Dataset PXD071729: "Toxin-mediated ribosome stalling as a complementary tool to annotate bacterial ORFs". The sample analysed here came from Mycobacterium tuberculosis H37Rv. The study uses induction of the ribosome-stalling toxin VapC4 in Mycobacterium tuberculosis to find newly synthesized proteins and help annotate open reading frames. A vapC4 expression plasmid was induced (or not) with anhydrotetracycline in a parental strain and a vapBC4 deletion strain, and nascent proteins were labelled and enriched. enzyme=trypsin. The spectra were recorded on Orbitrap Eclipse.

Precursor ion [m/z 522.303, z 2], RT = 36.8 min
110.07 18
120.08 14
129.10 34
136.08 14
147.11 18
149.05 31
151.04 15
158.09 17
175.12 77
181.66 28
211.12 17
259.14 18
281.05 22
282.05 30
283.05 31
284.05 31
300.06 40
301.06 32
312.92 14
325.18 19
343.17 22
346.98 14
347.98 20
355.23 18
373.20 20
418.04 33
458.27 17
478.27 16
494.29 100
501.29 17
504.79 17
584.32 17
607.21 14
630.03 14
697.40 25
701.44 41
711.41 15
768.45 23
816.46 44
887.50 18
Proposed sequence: ARDAGLIATR
Assignment confidence: 0.99
Runners-up: -
Molecular formula: C43H78N16O14; Calculated monoisotopic mass: 1042.5883 Da; Cleavages seen: 6 of 9; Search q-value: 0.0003; Protein match: Amidophosphoribosyltransferase (purF, P9WHQ7); Order taken from the database: A1-R2, A4-L6
Assignments: 158.09 [y_1-NH3]; 175.12 [y_1]; 211.12 [b_2-NH3]; 259.14 [y_2-NH3]; 343.17 [b_3]; 478.27 [y_9-NH3++]; 584.32 [b_6]; 697.40 [b_7]; 701.44 [y_7]; 768.45 [b_8]; 816.46 [y_8]